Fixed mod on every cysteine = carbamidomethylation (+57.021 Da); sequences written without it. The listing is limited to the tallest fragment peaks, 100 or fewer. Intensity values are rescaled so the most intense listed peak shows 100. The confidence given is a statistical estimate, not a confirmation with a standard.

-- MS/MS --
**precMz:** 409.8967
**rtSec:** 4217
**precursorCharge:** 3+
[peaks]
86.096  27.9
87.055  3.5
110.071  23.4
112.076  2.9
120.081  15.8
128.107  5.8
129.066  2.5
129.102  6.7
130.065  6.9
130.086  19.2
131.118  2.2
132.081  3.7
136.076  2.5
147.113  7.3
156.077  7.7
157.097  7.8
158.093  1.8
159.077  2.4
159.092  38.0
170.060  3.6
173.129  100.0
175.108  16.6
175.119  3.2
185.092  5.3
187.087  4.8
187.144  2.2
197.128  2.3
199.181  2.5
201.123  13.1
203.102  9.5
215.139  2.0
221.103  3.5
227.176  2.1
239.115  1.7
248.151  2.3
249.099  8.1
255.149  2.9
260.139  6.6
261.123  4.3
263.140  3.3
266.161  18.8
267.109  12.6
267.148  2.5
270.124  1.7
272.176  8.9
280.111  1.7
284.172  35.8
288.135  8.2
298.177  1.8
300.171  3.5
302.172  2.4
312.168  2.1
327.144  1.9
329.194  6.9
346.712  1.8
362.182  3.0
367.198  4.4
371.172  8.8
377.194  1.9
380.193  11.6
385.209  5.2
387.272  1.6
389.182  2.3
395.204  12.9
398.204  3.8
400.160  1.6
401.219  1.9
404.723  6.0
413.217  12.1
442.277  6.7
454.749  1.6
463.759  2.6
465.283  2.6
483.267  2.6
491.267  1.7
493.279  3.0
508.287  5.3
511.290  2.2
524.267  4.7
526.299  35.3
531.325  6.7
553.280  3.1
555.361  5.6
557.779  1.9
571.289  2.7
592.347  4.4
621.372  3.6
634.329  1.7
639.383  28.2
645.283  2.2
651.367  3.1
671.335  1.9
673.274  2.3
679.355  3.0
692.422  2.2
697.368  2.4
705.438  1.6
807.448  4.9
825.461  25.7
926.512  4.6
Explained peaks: y1 (147.113) | y2 (284.172) | y3 (413.217) | y4 (526.299) | y5 (639.383) | y6 (825.461) | y7 (926.512) | y7++ (463.759) | b2 (201.123) | b3 (302.172) | y1-H2O (129.102) | y1-NH3 (130.086) | y2-H2O (266.161) | y2-NH3 (267.148) | y3-H2O (395.204) | y4-H2O (508.287) | y5-H2O (621.372) | y6-H2O (807.448) | y6-NH3++ (404.723) | y7-H2O++ (454.749) | b4-H2O (385.209) | b5-H2O (571.289) | a2 (173.129) | int(TT-CO) (175.108) | int(TT-H2O) (185.092) | int(LT-CO) (187.144) | int(LT-H2O) (197.128) | int(IL-CO) (199.181) | int(TT) (203.102) | int(LT) (215.139) | int(IL) (227.176) | int(EH-CO) (239.115) | int(EH-H2O) (249.099) | int(TW-CO) (260.139) | int(EH) (267.109) | int(TW-H2O) (270.124) | int(WI-CO) (272.176) | int(TW) (288.135) | int(WI) (300.171) | int(LEH-H2O) (362.182) | int(TTW-H2O) (371.172) | int(LEH) (380.193) | int(TTW) (389.182) | int(TWI) (401.219) | int(ILEH) (493.279) | L/I immonium (86.096) | H immonium (110.071) | W immonium (159.092)
First choice: SLTTWILEHK [0.99]
Elemental formula: C57H90N14O16 | Precursor error: +1.9 ppm | Explained intensity: 75% | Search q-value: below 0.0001 | From protein: GAF domain-containing protein (TGME49_270800, S8GIX1) | Location: 456-465 | Protein's organism: Toxoplasma gondii | Measured neutral mass: 1226.668 Da

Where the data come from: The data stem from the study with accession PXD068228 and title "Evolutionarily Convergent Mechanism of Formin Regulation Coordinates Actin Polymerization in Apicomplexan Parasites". Sample source (organism): Toxoplasma gondii ME49. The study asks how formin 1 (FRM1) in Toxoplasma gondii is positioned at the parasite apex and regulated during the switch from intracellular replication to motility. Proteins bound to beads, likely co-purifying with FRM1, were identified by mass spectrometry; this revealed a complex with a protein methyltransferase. Proteins were digested with trypsin. The mass spectrometer used for acquisition was Orbitrap Eclipse.